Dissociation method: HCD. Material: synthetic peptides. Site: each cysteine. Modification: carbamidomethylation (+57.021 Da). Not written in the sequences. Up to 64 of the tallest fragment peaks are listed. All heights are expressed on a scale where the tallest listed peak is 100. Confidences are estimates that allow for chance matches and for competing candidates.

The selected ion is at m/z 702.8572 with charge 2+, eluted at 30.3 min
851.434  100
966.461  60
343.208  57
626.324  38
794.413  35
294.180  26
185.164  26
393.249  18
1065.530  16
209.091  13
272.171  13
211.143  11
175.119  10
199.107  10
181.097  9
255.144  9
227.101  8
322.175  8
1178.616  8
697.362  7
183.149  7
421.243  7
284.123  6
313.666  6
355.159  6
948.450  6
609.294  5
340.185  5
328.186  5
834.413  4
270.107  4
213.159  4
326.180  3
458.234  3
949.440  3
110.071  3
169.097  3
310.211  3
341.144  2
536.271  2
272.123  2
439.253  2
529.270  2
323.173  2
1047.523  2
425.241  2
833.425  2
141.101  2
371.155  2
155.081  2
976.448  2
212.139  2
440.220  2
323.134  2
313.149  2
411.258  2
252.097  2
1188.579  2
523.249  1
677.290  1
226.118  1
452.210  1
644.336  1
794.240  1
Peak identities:
141.101	internal PA-28
155.081	internal GP
169.097	internal PA
175.119	y1
183.149	internal PL-28
185.164	internal LV-28
199.107	a2
209.091	b2-18
211.143	internal PL
213.159	internal LV
226.118	internal GPA
227.101	b2
255.144	y2-17
270.107	internal DGP
272.123	internal VDG
272.171	y2
284.123	internal PAD
310.211	internal PLV
322.175	b3-18
323.173	internal GPAP
326.180	y3-17
328.186	internal LVD
340.185	b3
341.144	internal DGPA
343.208	y3
355.159	internal APAD
411.258	a4
421.243	b4-18
425.241	internal PLVD
439.253	b4
440.220	y4-18
452.210	internal PAPAD
458.234	y4
523.249	internal PAPADA
529.270	y5
536.271	b5-18
609.294	y6-17
626.324	y6
697.362	y7
794.413	y8
833.425	y9-18
834.413	y9-17
851.434	y9
948.450	y10-18
949.440	y10-17
966.461	y10
1047.523	y11-18
1065.530	y11
1178.616	y12
Leading candidate: EPLVDGPAPADAPR, 0.99
Modified residues: none
Formula: C61H97N17O21
Theoretical neutral mass: 1403.7045 Da
Error: -3.3 ppm
Intensity explained: 87%
Precursor neutral mass: 1403.700 Da
Order taken from the database: E1-P2